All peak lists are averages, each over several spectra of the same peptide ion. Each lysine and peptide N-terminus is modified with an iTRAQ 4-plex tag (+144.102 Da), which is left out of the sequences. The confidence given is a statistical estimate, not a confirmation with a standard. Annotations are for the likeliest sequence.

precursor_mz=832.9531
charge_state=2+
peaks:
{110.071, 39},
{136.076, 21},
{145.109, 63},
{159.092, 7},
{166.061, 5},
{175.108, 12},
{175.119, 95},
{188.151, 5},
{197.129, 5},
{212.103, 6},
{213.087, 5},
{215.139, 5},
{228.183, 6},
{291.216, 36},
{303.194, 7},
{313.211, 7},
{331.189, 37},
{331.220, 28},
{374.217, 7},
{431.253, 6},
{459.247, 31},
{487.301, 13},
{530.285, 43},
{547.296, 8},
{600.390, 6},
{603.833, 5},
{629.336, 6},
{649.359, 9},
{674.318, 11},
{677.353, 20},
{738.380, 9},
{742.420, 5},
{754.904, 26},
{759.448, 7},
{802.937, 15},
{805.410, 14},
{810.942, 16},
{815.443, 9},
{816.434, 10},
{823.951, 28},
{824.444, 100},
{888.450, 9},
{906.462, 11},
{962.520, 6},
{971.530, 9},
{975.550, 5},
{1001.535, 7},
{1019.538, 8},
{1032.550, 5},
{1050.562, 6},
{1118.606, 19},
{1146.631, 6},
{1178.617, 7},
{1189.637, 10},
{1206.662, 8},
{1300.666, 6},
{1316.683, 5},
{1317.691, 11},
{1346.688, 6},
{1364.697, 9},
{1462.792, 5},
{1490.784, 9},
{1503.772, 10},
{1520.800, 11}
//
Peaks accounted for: 175.119 y1 | 331.220 y2 | 547.296 y4 | 759.448 y6 | 1206.662 y10 | 603.833 y10^2+ | 331.189 b1 | 459.247 b2 | 530.285 b3 | 677.353 b4 | 805.410 b5 | 906.462 b6 | 1019.538 b7 | 1118.606 b8 | 1490.784 b11 | 313.211 y2-H2O | 629.336 y5-NH3 | 742.420 y6-NH3 | 971.530 y8-NH3 | 1189.637 y10-NH3 | 888.450 b6-H2O | 1001.535 b7-H2O | 1316.683 b10-H2O | 303.194 a1 | 431.253 a2 | 649.359 a4 | 1462.792 a11 | 823.951 precursor-H2O^2+ | 824.444 precursor-NH3^2+ | 197.129 internal TL-H2O | 215.139 internal TL | 159.092 imm W | 145.109 intact tag
Interpretation: WQAFQTLVSERR - near certain, 99%
Molecular formula: C72[13C]3H117N22[15N]O20
Calculated mass: 1663.8916 Da
Share of listed intensity explained: 65%

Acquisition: The sample was obtained from Plasmodium falciparum. Method used for fragmentation: HCD.